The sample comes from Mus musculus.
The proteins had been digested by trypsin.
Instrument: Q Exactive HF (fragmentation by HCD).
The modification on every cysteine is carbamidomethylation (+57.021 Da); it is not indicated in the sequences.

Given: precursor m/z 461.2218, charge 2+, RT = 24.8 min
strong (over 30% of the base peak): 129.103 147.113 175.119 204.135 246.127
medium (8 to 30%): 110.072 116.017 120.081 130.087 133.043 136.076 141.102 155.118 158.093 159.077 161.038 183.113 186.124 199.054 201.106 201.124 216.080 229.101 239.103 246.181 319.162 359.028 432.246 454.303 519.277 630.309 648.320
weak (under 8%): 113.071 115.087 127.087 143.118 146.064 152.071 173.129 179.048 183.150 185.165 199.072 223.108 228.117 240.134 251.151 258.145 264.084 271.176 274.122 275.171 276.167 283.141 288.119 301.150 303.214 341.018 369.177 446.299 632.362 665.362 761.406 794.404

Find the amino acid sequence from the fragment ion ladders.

The precursor, m/z 461.2218 with charge state 2+, has neutral mass 920.429 Da.

Here is the y series, read from the C-terminus and starting from water plus a proton (19.018):
y1 147.113: +128.095 = K
y2 204.135: +57.022 = G
y3 319.162: +115.027 = D
y4 432.246: +113.084 = L/I
y5 519.277: +87.031 = S
y6 648.320: +129.043 = E
y7 761.406: +113.086 = L/I
Delta mass, final y ion to intact peptide (MH+): 160.03 = C(+57.02)

With a calculated mass of 920.427 Da, CIESLDGK is the matched peptide. Telling L from I takes more than these masses.

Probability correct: 99%
Assigned peaks: 129.103 = y(1)-H2O | 130.087 = y(1)-NH3 | 133.043 = a(1) | 147.113 = y(1) | 186.124 = y(2)-H2O | 204.135 = y(2) | 246.127 = a(2) | 274.122 = b(2) | 301.150 = y(3)-H2O | 319.162 = y(3) | 432.246 = y(4) | 519.277 = y(5) | 630.309 = y(6)-H2O | 648.320 = y(6) | 761.406 = y(7)